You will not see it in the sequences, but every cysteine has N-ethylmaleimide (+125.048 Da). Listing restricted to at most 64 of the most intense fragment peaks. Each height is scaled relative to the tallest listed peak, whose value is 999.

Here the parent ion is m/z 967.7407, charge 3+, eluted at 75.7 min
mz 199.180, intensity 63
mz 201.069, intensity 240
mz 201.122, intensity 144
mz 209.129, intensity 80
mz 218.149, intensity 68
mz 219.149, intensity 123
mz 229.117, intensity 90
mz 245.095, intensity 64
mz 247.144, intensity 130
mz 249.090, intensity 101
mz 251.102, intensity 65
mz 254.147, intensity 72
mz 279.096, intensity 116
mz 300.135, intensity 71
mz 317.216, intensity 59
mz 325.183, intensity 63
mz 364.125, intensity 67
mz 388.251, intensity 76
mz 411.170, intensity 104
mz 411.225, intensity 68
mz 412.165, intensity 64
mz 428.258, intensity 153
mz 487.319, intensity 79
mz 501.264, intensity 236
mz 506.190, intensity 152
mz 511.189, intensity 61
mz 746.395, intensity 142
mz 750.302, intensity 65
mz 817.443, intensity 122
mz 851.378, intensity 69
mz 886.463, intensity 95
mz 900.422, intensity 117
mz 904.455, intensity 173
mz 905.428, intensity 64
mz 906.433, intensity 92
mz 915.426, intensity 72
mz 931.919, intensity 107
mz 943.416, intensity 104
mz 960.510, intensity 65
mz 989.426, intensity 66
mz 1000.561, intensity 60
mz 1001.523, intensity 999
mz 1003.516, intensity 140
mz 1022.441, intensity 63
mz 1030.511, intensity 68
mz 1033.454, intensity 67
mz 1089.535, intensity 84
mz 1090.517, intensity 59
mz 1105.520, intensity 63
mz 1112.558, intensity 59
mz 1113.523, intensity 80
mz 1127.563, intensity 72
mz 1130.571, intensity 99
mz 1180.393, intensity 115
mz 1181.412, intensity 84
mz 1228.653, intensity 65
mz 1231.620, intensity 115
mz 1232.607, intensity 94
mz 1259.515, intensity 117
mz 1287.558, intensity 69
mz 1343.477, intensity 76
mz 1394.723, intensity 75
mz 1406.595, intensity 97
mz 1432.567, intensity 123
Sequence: M[Oxidation]TEQPMM[Oxidation]CAYCVTEPSAGSDVAGIK (50%) or M[Oxidation]TEQPM[Oxidation]MCAYCVTEPSAGSDVAGIK (45%)
The fragments leave the site open.
Protein match: Medium-chain specific acyl-CoA dehydrogenase, mitochondrial (Acadm, P08503)
Protein positions: 149-173
Species: Rattus norvegicus
Interpreted peaks, taking the likeliest candidate: y3 at 317.216; y4 at 388.251; y5 at 487.319; y8 at 746.395; y9 at 817.443; y11 at 1001.523; y11 2+ at 501.264; y12 at 1130.571; y13 at 1231.620; b2 at 249.090; b4 at 506.190; b9 at 1180.393; b10 at 1343.477; y10-H2O at 886.463; y12-H2O at 1112.558; y12-NH3 at 1113.523

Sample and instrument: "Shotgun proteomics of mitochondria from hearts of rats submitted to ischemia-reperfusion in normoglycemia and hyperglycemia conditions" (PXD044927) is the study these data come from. Source species: Rattus norvegicus. The sample: material: cardiac mitochondria; treatment: ex vivo ischemia-reperfusion; medium: hyperglycemic Krebs-Henseleit buffer. The protease used was trypsin. Run on Q Exactive HF.